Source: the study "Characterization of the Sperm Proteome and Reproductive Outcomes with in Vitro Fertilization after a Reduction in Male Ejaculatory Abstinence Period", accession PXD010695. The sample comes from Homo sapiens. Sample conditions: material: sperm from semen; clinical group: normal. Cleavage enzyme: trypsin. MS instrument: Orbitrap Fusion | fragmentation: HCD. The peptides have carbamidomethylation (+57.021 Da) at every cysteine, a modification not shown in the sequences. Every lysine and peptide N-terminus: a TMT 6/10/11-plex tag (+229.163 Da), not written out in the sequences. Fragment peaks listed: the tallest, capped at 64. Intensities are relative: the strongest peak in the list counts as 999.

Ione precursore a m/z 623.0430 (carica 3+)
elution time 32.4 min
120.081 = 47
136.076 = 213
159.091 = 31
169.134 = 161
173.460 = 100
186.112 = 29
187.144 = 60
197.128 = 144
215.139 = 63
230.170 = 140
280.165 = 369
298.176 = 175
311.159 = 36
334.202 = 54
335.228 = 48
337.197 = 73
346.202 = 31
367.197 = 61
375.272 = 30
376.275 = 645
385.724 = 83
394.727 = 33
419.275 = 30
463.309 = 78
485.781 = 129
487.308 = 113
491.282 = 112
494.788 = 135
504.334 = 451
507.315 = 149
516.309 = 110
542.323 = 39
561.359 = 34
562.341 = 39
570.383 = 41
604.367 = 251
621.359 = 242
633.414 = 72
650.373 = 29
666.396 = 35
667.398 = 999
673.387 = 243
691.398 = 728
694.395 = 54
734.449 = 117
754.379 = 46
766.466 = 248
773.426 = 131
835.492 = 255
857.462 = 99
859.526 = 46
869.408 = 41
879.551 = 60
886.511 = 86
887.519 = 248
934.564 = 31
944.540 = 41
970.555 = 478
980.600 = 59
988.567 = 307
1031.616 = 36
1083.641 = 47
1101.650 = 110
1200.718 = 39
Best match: NFISPVTLVYQK - confident
Elemental formula: C83[13C]8H145N17[15N]2O22
Share of listed intensity explained: 72%
Bonds covered: 9 of 11
Taxon: Homo sapiens
Neutral mass: 1866.107 Da
Stretches of unproven order: N1-F2, P5-V6
Marked peaks: 667.398 -> y3; 691.398 -> b4; 376.275 -> y1; 970.555 -> b7-H2O; 504.334 -> y2; 280.165 -> internal ISP-H2O; 988.567 -> b7; 604.367 -> b3; 766.466 -> y4; 887.519 -> b6; 673.387 -> b4-H2O; 136.076 -> immonium Y; 298.176 -> internal ISP; 169.134 -> internal PV-CO; 197.128 -> internal PV; 230.170 -> intact tag; 487.308 -> y2-NH3; 491.282 -> b2; 1101.650 -> b8; 215.139 -> internal TL; 879.551 -> y5; 187.144 -> internal TL-CO; 980.600 -> y6; 334.202 -> y3++; 120.081 -> immonium F; 1083.641 -> b8-H2O; 859.526 -> a6; 1200.718 -> b9; 650.373 -> y3-NH3